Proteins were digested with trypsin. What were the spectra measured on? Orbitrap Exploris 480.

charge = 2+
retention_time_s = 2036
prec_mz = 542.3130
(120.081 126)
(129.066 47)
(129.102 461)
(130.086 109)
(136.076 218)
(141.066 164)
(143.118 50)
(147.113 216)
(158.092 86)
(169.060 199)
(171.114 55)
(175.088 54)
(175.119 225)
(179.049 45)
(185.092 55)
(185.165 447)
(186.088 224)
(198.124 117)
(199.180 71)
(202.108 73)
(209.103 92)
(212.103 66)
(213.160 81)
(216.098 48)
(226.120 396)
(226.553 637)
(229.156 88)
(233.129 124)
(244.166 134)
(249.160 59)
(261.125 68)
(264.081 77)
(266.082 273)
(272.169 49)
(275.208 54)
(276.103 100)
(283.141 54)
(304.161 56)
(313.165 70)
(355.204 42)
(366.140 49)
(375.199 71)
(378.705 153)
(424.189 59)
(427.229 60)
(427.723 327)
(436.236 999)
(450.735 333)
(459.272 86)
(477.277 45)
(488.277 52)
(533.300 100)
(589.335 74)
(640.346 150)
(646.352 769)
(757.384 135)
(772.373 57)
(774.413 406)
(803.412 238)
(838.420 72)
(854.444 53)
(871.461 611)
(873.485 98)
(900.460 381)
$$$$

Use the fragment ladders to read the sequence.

The precursor ion at m/z 542.3130 carries charge 2+, so its neutral mass is 1082.611 Da.

Reading from the C-terminal end, the y series starts at water plus a proton (19.018):
y1 175.119: +156.101 = R
y2 304.161: +129.042 = E
y3 375.199: +71.038 = A
y4 488.277: +113.078 = L/I
y5 589.335: +101.058 = T
y6 646.352: +57.017 = G
y7 774.413: +128.061 = Q
y8 871.461: +97.048 = P
Last y -> MH+ (whole peptide): 212.16 = possibly L/I + V

So far the sequence reads {212.16}PQGTLAER, with masses in place of the unread parts. L stands for leucine or isoleucine, which have the same mass.

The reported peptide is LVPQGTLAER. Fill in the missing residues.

The gap of 212.16 is LV, calculated 212.152.
Its calculated mass is 1082.608 Da, and the precursor gives 1082.611.

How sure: very strong
Fragment assignments:
158.092  y1-NH3
175.119  y1
185.165  a2
186.088  internal QG
198.124  internal PQ-CO
213.160  b2
226.120  internal PQ
283.141  internal PQG
304.161  y2
375.199  y3
378.705  y7-H2O++
427.229  y8-H2O++
427.723  y8-NH3++
436.236  y8++
477.277  b5-H2O
488.277  y4
533.300  p-H2O++
589.335  y5
646.352  y6
757.384  y7-NH3
774.413  y7
854.444  y8-NH3
871.461  y8